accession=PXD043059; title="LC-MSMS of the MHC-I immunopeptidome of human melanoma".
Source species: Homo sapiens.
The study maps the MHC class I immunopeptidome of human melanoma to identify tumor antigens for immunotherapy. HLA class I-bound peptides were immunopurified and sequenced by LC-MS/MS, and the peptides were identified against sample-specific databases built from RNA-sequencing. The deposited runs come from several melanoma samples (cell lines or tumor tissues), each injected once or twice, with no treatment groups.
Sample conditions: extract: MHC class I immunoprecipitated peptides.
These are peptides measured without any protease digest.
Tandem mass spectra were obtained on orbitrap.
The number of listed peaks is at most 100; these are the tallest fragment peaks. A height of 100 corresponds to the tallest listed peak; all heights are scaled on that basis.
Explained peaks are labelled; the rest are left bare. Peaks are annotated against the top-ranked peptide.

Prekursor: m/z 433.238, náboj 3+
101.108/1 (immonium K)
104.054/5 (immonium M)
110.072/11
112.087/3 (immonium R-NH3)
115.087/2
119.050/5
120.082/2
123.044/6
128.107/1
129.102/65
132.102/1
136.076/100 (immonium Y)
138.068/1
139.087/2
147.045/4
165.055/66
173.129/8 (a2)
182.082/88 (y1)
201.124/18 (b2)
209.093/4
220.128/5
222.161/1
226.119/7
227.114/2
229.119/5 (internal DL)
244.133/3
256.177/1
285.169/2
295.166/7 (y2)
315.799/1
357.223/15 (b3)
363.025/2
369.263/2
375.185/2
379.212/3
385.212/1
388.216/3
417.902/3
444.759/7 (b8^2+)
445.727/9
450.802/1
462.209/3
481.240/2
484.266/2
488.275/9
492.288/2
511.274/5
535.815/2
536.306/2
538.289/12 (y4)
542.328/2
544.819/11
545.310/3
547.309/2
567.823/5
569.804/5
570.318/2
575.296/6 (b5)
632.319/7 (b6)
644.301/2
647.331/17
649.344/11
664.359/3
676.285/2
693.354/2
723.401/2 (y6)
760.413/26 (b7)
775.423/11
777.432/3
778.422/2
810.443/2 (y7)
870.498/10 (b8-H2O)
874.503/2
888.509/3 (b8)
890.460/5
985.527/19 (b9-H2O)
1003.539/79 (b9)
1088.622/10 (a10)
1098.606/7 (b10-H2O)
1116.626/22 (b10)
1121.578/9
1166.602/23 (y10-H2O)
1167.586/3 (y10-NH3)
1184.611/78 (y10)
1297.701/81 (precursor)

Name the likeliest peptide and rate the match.
LSRMSGKKDLY
Conf.: secure, 99%
Other candidates: nothing close

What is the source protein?
Serpin H1 (SERPINH1, P50454), residues 337 to 347.

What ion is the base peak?
m/z 136.076 = immonium Y; the immonium ion of tyrosine.

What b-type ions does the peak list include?
b2, b3, b5, b6, b7, b8, b9 and b10.

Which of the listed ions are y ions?
y1, y2, y4, y6, y7 and y10.